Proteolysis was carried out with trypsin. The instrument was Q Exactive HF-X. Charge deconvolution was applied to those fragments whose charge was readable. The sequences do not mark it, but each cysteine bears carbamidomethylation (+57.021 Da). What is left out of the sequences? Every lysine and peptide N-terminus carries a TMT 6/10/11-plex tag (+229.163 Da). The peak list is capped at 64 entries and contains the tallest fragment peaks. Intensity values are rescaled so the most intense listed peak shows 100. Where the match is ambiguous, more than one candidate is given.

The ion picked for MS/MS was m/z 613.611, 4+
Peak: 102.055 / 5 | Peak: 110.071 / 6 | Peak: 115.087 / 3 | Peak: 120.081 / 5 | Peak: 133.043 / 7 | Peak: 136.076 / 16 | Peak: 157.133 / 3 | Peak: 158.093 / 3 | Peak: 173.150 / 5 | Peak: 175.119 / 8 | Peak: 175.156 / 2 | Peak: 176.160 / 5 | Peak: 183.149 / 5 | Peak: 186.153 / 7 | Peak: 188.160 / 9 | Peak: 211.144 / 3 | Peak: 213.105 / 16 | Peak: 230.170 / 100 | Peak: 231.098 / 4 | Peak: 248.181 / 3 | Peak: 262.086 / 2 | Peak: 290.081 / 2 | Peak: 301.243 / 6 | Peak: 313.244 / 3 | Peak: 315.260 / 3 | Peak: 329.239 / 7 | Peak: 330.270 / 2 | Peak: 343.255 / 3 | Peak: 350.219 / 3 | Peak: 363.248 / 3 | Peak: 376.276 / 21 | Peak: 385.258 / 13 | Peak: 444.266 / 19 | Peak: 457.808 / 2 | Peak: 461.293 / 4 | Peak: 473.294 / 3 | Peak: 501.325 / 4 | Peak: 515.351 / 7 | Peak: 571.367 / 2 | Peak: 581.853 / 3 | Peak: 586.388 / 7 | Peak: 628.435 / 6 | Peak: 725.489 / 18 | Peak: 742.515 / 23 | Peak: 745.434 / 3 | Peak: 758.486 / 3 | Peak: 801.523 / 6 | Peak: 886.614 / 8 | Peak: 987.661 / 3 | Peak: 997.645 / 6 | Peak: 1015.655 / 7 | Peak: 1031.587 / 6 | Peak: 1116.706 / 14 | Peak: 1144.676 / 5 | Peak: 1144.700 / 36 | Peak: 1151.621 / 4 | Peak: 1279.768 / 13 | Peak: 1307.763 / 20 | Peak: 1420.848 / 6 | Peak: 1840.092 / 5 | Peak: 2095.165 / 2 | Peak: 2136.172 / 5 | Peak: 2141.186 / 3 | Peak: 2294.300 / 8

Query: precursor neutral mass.
Result 2450.415 Da; calc: (m/z − 1.00728) × 4.

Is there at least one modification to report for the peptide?
None.

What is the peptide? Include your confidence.
VDKITEYLCEPLRK
Match confidence: confident, 99%

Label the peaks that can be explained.
102.055: imm(E) | 133.043: imm(C(cam)) | 136.076: imm(Y) | 183.149: internal PL-CO | 211.144: internal PL | 230.170: intact tag | 231.098: internal TE | 262.086: internal CE-CO | 290.081: internal CE | 301.243: a1 | 329.239: b1 | 363.248: y4-NH3²⁺ | 376.276: y1 | 444.266: b2 | 457.808: b4²⁺ | 473.294: internal DK | 515.351: y2-NH3 | 628.435: y3-NH3 | 725.489: y4-NH3 | 742.515: y4 | 801.523: b3 | 987.661: a5 | 997.645: b5-H2O | 1015.655: b5 | 1031.587: y6 | 1116.706: a6 | 1144.676: y7 | 1144.700: b6 | 1279.768: a7 | 1307.763: b7 | 1420.848: b8

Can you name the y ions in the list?
y1, y4, y6 and y7.

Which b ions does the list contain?
b1, b2, b3, b4, b5, b6, b7 and b8.